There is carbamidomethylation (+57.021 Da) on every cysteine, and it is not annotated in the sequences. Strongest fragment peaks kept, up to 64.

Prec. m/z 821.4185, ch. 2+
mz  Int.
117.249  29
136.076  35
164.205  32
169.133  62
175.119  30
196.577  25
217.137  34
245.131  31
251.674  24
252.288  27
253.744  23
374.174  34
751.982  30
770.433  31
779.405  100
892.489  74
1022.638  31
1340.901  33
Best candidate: LMEVNYLGSVYPTR
Certainty: 0.90
Mods: none
Molecular formula: C74H116N18O22S
Calculated mass: 1640.8232 Da
Matched intensity: 49%
Bonds covered: 5 of 13
Source protein: 3-dehydrosphinganine reductase (KDSR, A0A671YY09)
Residues: 168-181
Neutral mass: 1640.822 Da
Residues whose order the peaks leave open: L1-M2, V4-Y6, G8-T13
Interpreted peaks: [(136.076, "Y immonium"), (175.119, "y1"), (217.137, "a2"), (245.131, "b2"), (374.174, "b3"), (779.405, "y7"), (892.489, "y8")]

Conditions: Material from Sparus aurata was analysed. The protease here was trypsin. The data come from Q Exactive.